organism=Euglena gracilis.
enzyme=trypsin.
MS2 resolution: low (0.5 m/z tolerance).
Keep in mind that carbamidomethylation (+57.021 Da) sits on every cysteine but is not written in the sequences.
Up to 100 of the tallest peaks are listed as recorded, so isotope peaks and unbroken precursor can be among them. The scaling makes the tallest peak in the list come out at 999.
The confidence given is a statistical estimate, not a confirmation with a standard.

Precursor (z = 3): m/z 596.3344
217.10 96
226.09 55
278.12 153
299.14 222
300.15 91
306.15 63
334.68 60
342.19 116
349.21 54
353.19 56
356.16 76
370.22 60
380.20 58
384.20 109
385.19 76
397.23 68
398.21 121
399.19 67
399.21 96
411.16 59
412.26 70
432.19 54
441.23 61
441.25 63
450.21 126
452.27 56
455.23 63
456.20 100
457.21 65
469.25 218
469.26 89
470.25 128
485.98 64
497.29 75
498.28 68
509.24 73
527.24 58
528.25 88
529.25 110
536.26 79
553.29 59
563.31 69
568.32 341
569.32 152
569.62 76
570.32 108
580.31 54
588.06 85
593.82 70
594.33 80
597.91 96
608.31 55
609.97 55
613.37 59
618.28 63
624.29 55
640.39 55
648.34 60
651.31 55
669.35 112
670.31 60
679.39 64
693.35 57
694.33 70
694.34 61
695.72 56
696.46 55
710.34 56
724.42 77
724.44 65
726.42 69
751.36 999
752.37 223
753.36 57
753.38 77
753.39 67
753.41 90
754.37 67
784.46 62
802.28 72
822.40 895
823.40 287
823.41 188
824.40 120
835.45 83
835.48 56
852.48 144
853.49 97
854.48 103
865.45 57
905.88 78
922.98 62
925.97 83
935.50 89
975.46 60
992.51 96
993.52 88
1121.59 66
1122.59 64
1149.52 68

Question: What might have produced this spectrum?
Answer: ALNVAVVGAGLAGMITAMK
Posterior probability: 99%
Alternatives: -

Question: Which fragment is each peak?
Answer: 278.12 y2, 299.14 b3, 349.21 y3, 380.20 b4-H2O, 398.21 b4, 432.19 y4-H2O, 450.21 y4, 452.27 b5-NH3, 469.25 b5, 563.31 y5, 568.32 b6, 569.32 b6 M+1, 669.35 b15++, 694.33 y6, 724.42 b8, 751.36 y7, 752.37 y7 M+1, 822.40 y8, 823.40 y8 M+1, 835.45 b10-NH3, 852.48 b10, 853.49 b10 M+1, 935.50 y9, 992.51 y10

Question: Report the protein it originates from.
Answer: Zeta-carotene desaturase, chloroplastic/chromoplastic (crtQ, A0A455R611), residues 170 to 188.